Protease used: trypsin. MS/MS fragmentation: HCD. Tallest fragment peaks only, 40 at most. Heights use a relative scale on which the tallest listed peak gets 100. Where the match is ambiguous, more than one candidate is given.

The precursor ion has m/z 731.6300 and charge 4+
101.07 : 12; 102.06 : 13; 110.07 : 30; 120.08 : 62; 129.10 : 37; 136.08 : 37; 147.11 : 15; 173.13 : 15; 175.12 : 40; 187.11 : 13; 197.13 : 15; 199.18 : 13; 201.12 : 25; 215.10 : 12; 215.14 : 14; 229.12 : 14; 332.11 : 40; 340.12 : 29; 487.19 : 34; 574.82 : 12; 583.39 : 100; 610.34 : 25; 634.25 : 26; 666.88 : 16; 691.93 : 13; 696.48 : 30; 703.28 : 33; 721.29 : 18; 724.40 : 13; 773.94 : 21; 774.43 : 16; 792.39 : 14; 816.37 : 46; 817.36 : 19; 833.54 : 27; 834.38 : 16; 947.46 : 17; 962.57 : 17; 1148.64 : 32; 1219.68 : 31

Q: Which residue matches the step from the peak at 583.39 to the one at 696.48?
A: The gap is 113.09, which matches leucine or isoleucine (L/I), residue mass 113.08.

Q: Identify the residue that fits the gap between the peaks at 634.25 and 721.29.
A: The spacing of 87.04 matches serine (S), whose residue mass is 87.03.

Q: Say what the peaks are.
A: 102.06 [imm(E)], 110.07 [imm(H)], 120.08 [imm(F)], 173.13 [internal-SI-CO], 175.12 [y1+], 187.11 [internal-DV-CO], 197.13 [internal-PV], 201.12 [internal-SI], 215.10 [internal-DV], 215.14 [internal-IT], 229.12 [internal-DI], 332.11 [internal-TDD], 340.12 [b3+], 487.19 [b4+], 574.82 [y10++], 583.39 [y5+], 610.34 [y11++], 634.25 [b5+], 666.88 [y12++], 696.48 [y6+], 703.28 [b6-H2O+], 721.29 [b6+], 724.40 [y13++], 773.94 [y14++], 816.37 [b7-H2O+], 833.54 [y7+], 834.38 [b7+], 947.46 [b8+], 962.57 [y8+], 1148.64 [y10+], 1219.68 [y11+]

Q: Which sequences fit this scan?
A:
1) DSHFFSIITDDVVDIAGEEHLPVLVR 99%

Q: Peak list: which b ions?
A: b3, b4, b5, b6, b7 and b8.

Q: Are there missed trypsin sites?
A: None.

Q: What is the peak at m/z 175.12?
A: The peak at m/z 175.12 belongs to y1+, i.e. the last residue (R), charge 1+.